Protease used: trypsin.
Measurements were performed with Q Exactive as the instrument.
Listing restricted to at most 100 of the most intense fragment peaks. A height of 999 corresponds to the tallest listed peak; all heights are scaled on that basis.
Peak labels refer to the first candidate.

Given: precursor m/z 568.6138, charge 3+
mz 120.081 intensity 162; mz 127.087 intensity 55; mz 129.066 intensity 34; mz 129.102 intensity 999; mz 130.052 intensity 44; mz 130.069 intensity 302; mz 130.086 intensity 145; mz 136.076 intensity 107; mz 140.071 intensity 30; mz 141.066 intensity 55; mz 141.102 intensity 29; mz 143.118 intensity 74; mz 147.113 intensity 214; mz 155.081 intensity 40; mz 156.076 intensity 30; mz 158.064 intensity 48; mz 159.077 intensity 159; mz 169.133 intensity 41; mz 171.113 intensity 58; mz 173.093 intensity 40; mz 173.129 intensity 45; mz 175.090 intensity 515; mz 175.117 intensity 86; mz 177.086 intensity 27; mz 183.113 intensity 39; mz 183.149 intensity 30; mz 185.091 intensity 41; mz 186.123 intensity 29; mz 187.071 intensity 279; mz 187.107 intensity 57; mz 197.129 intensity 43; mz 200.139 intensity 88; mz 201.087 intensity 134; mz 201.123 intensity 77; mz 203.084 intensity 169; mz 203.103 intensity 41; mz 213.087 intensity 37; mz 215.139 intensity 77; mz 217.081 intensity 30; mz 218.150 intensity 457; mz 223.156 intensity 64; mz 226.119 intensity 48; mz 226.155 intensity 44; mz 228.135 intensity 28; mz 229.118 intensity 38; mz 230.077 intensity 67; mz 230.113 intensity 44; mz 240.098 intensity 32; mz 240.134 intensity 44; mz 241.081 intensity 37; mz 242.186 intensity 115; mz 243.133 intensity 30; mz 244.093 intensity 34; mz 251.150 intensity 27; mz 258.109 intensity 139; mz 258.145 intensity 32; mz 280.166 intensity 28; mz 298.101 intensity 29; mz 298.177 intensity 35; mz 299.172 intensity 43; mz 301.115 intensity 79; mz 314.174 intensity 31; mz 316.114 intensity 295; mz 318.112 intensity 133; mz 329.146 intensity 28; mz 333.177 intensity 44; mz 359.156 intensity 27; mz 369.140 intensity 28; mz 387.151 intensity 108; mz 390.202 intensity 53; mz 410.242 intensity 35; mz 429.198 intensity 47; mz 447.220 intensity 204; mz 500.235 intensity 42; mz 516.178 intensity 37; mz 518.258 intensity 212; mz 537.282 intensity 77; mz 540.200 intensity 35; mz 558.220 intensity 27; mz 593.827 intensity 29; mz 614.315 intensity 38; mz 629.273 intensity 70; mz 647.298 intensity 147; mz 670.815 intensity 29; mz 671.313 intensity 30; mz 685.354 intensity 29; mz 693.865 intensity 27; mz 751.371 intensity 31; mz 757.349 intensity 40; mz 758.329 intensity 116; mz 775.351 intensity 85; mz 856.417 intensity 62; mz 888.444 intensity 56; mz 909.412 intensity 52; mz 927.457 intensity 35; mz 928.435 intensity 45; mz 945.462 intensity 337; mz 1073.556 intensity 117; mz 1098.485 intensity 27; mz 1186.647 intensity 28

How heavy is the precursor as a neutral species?
The calculation (m/z − 1.00728) × 3 returns 1702.820 Da.

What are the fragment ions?
147.113 = y1 | 218.150 = y2 | 333.177 = y3 | 390.202 = y4 | 447.220 = y5 | 518.258 = y6 | 647.298 = y7 | 775.351 = y8 | 888.444 = y9 | 945.462 = y10 | 1073.556 = y11 | 537.282 = y11²⁺ | 1186.647 = y12 | 593.827 = y12²⁺ | 693.865 = y14²⁺ | 751.371 = y15²⁺ | 203.084 = b2 | 318.112 = b3 | 129.102 = y1-H2O | 130.086 = y1-NH3 | 200.139 = y2-H2O | 201.123 = y2-NH3 | 757.349 = y8-H2O | 758.329 = y8-NH3 | 927.457 = y10-H2O | 928.435 = y10-NH3 | 685.354 = y14-NH3²⁺ | 175.090 = a2 | 230.077 = internal-GGD | 244.093 = internal-GDA | 258.109 = internal-ADA | 298.101 = internal-DAE-H2O | 299.172 = internal-GIQ | 301.115 = internal-AGGD | 316.114 = internal-DAE | 329.146 = internal-QEA | 387.151 = internal-ADAE | 429.198 = internal-DAEL

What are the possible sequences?
MADAELKGIQEAGGDAK
Est. probability: 99%

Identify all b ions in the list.
b2 and b3.

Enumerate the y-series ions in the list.
y1, y2, y3, y4, y5, y6, y7, y8, y9, y10, y11, y12, y14 and y15.